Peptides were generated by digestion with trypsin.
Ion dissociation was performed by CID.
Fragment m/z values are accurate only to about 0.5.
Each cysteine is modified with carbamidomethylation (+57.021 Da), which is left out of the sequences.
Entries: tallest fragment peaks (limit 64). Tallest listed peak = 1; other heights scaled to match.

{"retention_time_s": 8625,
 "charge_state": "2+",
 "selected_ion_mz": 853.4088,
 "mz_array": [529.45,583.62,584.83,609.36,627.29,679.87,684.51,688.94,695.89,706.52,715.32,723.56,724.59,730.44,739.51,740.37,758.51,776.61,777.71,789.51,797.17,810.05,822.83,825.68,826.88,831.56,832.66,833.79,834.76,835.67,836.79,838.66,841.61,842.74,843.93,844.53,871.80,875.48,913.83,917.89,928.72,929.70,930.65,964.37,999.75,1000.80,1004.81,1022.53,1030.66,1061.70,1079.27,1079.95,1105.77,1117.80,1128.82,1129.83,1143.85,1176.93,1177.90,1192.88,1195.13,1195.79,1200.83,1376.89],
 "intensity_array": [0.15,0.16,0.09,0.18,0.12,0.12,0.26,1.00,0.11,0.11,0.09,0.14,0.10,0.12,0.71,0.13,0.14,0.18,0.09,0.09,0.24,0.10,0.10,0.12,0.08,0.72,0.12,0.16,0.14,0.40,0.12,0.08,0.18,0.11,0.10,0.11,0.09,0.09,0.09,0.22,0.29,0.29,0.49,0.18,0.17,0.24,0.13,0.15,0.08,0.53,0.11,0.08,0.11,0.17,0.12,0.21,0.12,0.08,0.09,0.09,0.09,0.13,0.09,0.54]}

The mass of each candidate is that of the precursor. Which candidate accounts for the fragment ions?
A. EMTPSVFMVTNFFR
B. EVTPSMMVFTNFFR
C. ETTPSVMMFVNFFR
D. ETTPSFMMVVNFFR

Candidate B. The b and y ion matches total 5 for A, 12 for B, 1 for C and 1 for D.

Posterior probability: 99%
Ions assigned: {"688.94": "y11^2", "831.56": "y6", "739.51": "y12^2", "1376.89": "y11", "1061.70": "y8", "930.65": "y7", "684.51": "y5", "776.61": "b7", "583.62": "y4", "1022.53": "b9", "758.51": "b7-H2O", "627.29": "b6-H2O", "832.66": "y6 isotope", "844.53": "parent-H2O^2", "875.48": "b8", "777.71": "b7 isotope", "1192.88": "y9"}